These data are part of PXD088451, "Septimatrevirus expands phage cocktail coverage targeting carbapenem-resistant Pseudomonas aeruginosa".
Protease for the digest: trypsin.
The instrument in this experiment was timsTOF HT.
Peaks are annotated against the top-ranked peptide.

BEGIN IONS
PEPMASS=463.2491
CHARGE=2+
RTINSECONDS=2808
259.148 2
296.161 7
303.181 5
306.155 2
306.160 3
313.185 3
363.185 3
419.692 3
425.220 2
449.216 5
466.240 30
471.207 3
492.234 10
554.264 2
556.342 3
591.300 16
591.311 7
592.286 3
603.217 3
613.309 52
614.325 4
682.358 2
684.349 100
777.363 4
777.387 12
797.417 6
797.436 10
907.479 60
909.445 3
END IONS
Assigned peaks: y2 303.181, y3 466.240, y4 613.309, y5 684.349, y6 797.436, b3 313.185, y3-17 449.216, b3-17 296.161
Peptide call: QLAFYQR 99%
Formula: C43H64N12O11 | Calculated mass: 924.4818 Da | Mass error: +2.0 ppm | Matched intensity: 58% | Backbone bonds with an ion: 5 of 6 | Precursor neutral mass: 924.484 Da | Specificity: one end was not made by the enzyme